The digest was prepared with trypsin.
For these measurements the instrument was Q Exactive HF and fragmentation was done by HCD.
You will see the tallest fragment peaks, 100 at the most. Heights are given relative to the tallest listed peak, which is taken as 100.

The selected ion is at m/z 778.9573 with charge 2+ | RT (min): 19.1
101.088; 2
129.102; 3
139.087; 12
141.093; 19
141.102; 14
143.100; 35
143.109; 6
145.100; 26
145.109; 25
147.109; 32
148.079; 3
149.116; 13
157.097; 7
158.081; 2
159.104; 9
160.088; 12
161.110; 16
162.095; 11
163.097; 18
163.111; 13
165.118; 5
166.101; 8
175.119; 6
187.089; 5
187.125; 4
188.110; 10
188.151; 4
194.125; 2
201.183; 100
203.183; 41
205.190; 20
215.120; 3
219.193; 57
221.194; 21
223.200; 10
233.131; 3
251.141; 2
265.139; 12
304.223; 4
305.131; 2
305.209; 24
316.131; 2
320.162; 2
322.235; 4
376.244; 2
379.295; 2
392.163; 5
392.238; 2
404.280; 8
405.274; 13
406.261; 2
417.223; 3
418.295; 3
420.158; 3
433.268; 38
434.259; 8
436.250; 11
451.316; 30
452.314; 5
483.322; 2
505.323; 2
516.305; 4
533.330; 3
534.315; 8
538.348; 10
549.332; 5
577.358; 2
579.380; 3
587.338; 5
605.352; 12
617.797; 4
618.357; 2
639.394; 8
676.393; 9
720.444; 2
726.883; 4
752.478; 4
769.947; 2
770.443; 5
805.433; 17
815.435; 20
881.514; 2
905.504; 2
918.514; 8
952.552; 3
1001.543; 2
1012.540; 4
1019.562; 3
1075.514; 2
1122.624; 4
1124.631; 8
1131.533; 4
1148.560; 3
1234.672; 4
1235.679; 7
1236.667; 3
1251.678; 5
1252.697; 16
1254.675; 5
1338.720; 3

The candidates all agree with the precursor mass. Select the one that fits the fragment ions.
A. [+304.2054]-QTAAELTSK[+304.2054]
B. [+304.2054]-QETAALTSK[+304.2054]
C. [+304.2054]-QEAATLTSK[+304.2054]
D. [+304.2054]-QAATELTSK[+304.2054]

Chosen: A ([+304.2054]-QTAAELTSK[+304.2054]). Matches among the b and y ions: 14 for A, 9 for B, 9 for C and 11 for D.

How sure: confident, 99%
Explained peaks:
305.209,intact tag
405.274,a1+
433.268,b1+
451.316,y1+
516.305,b2-H2O+
534.315,b2+
538.348,y2+
577.358,a3+
587.338,b3-H2O+
605.352,b3+
639.394,y3+
676.393,b4+
752.478,y4+
769.947,precursor-H2O++
770.443,precursor-NH3++
805.433,b5+
881.514,y5+
918.514,b6+
952.552,y6+
1001.543,b7-H2O+
1019.562,b7+
1124.631,y8+